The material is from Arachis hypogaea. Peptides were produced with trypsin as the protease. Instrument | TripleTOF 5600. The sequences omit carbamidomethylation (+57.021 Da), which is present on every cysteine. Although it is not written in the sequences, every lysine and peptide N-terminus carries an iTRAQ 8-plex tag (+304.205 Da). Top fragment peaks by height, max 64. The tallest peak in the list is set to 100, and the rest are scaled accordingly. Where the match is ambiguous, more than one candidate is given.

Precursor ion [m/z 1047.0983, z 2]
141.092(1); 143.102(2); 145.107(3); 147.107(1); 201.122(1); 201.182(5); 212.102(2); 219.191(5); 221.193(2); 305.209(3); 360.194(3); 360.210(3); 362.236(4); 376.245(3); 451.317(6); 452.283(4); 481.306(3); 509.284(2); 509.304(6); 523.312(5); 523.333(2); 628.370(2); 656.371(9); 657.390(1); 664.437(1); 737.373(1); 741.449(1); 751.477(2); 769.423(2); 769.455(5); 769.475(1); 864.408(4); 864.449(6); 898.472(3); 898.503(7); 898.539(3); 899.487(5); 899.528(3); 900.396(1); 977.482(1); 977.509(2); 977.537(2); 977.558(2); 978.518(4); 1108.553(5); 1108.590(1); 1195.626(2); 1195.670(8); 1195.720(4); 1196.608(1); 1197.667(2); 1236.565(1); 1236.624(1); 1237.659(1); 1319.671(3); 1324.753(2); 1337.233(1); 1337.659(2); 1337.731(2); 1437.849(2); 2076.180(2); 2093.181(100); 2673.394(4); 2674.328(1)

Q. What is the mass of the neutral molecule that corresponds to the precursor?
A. Taking the proton mass 1.00728 off the m/z and then multiplying by 2 gives 2092.182 Da.

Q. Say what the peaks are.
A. b1 (362.236), y1 (451.317), a2 (481.306), b2 (509.304), a3 (628.370), b3 (656.371), y3 (664.437), b4 (769.455), b5 (898.503), y5 (898.539), b6-H2O (977.537), b8 (1195.670), y8 (1195.720), y9 (1324.753), y10 (1437.849)

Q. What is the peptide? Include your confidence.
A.
* GFFIEPTVFSNVK 99%

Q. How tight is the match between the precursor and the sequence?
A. theoretical_mz=1047.0982; error=+0.1 ppm.